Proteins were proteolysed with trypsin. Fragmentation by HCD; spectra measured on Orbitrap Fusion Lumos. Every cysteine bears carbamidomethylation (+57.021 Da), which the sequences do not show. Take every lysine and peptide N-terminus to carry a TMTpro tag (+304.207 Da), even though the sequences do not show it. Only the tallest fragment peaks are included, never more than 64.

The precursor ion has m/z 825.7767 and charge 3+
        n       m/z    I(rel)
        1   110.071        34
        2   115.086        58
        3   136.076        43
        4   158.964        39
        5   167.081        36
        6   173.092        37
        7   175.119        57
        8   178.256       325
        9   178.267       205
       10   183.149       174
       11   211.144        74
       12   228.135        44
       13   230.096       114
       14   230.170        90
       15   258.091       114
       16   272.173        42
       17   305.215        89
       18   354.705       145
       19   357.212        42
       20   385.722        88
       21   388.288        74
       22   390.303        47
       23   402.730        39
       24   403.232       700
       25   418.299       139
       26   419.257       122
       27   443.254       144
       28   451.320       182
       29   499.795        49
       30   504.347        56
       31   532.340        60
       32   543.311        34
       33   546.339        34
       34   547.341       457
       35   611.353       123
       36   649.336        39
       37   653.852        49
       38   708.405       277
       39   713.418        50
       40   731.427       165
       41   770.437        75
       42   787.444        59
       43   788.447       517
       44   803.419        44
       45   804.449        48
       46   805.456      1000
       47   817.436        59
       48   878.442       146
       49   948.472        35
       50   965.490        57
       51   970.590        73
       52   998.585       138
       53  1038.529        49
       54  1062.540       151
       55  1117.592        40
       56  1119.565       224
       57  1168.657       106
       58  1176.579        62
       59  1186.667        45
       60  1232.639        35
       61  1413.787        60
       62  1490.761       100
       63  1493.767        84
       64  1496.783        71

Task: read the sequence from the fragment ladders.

Precursor at m/z 825.7767 and 3+, hence neutral mass 2474.308 Da.

The y series is read from the C-terminus and starts from water plus a proton (19.018):
y1 451.320: +432.302 = K(+304.21)
y2 611.353: +160.033 = C(+57.02)
y3 708.405: +97.052 = P
y4 805.456: +97.051 = P
y5 965.490: +160.034 = C(+57.02)
y6 1062.540: +97.050 = P
y7 1176.579: +114.039 = N
What remains between the final y ion and the whole peptide (MH+)? 1298.74 = an unresolved gap

b ladder (N-terminus first), start = proton (1.007):
b1 418.299: +417.292 = L/I with the terminal +304.21
b2 547.341: +129.042 = E
b4 731.427: +184.086 = a gap that could be P + S
b5 788.447: +57.020 = G
b7 998.585: +210.138 = a gap that could be L/I + P
b9 1186.667: +188.082 = a gap that could be S + T
b11 1413.787: +227.120 = a gap that could be A + R, or L/I + N, or Q + V

Given the precursor mass, the b ion at 1186.667 and the y ion at 1176.579 break bonds that are 113.08 apart: L/I

That gives LE(184.086 Da)G(210.138 Da)(188.082 Da)LNPCPPCK; these steps do not settle the rest. L is written for L/I.

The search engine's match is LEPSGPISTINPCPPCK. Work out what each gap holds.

- PS: calculated 184.085, observed 184.086
- PI: calculated 210.137, observed 210.138
- ST: calculated 188.080, observed 188.082
Whole peptide: calculated 2474.316 Da, measured 2474.308.

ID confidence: probable
Ion assignments:
183.149,int(PI-CO)
211.144,int(PI)
228.135,int(IN)
230.096,int(PC-CO)
258.091,int(PC)
305.215,cleaved tag
354.705,y3++
390.303,a1
403.232,y4++
418.299,b1
451.320,y1
547.341,b2
611.353,y2
708.405,y3
713.418,b4-H2O
731.427,b4
770.437,b5-H2O
787.444,y4-H2O
788.447,b5
805.456,y4
965.490,y5
970.590,a7
998.585,b7
1062.540,y6
1168.657,b9-H2O
1176.579,y7
1186.667,b9
1413.787,b11